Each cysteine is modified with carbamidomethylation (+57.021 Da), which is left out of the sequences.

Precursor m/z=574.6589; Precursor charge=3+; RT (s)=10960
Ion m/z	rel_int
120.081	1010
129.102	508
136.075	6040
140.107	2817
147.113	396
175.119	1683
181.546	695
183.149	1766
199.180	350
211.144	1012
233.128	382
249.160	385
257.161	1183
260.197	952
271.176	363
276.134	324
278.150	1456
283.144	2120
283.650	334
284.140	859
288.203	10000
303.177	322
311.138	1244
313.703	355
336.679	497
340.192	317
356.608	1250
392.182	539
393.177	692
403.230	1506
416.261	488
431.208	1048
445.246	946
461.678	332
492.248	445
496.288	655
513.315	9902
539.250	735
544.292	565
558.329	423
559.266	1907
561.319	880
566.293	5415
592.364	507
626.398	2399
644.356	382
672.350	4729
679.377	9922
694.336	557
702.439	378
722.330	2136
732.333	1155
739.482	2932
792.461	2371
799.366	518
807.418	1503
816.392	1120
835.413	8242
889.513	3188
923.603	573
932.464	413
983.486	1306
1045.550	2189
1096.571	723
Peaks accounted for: y1 at 175.119, y2 at 303.177, y3 at 416.261, y4 at 513.315, y4(2+) at 257.161, y5 at 626.398, y5(2+) at 313.703, y6 at 739.482, y7 at 923.603, y9(2+) at 592.364, b2 at 311.138, b4 at 539.250, b6 at 799.366, b7 at 983.486, b7(2+) at 492.248, b8 at 1096.571, y4-17 at 496.288, a2 at 283.144, int. YID at 392.182, int. PYK[+56.0262] at 445.246, int. PYK[+56.0262]L at 558.329, imm(F) at 120.081, imm(Y) at 136.075
Proposed peptide: FYIDPYK[+56.0262]LLPLQR (probable, 90%)
Calculated mass: 1720.9552 Da
Precursor mass error: -0.2 ppm
Bond coverage: 9 of 12
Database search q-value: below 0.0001

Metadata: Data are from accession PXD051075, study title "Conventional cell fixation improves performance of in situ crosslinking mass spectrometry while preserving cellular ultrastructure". Species in the dataset: Escherichia coli and Homo sapiens. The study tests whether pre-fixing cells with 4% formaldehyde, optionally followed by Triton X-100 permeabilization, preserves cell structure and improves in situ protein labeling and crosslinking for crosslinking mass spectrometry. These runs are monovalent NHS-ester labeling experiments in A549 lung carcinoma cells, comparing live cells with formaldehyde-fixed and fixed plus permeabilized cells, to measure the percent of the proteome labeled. Sample conditions: strain: A549; material: cells; treatment: 4% formaldehyde fixation; dose: 1 mM labeling reagent; time: 30 min labeling; medium: Ham's F-12K with 10% FBS. The protease here was trypsin. Fragmentation was carried out by HCD, with Orbitrap Eclipse as the instrument.